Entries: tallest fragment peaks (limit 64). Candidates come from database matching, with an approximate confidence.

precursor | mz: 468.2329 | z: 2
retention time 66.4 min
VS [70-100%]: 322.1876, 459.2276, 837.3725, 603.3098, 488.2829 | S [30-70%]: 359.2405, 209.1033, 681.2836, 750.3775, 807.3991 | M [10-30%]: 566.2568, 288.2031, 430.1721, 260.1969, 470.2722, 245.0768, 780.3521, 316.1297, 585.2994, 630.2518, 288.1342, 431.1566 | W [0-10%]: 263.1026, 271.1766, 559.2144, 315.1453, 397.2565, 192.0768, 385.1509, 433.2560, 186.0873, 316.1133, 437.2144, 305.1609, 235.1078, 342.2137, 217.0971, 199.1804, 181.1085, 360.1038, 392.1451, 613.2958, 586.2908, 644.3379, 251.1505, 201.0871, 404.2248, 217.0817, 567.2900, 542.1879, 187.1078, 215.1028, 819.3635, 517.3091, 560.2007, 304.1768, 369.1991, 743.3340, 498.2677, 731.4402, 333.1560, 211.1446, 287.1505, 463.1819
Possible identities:
#1 QGFDEAIR (firm)
Molecular formula: C40H62N12O14 | Explained intensity: 56% | Backbone bonds with an ion: 6 of 7 | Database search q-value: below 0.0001 | Protein match: Imidazole glycerol phosphate synthase subunit HisH (hisH, Q8KF56) | Protein positions: 59-66 | Protein's organism: Chlorobaculum tepidum | Neutral mass: 934.451 Da
Labelled peaks: 186.0873 b2 | 201.0871 internal EA | 217.0817 internal DE-CO | 235.1078 internal FD-CO | 245.0768 internal DE | 263.1026 internal FD | 271.1766 y2-NH3 | 288.2031 y2 | 305.1609 a3 | 315.1453 b3-H2O | 316.1133 internal DEA | 316.1297 b3-NH3 | 333.1560 b3 | 342.2137 y3-NH3 | 359.2405 y3 | 392.1451 internal FDE | 430.1721 b4-H2O | 431.1566 b4-NH3 | 459.2276 prec-H2O²⁺ | 463.1819 internal FDEA | 470.2722 y4-H2O | 488.2829 y4 | 559.2144 b5-H2O | 560.2007 b5-NH3 | 585.2994 y5-H2O | 603.3098 y5 | 630.2518 b6-H2O | 743.3340 b7-H2O | 750.3775 y6 | 807.3991 y7
Probably co-isolated: VGVDEDFR [z=2] - 322.1876 y2 | 437.2144 y3 | 566.2568 y4 | 681.2836 y5 | 780.3521 y6 | 837.3725 y7

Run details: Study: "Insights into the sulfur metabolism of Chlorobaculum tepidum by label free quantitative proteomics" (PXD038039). Source organism: Chlorobaculum tepidum TLS. Sample conditions: material: whole cell lysate; time: 20 hours post incubation. The digesting enzyme was trypsin. Fragmentation: HCD.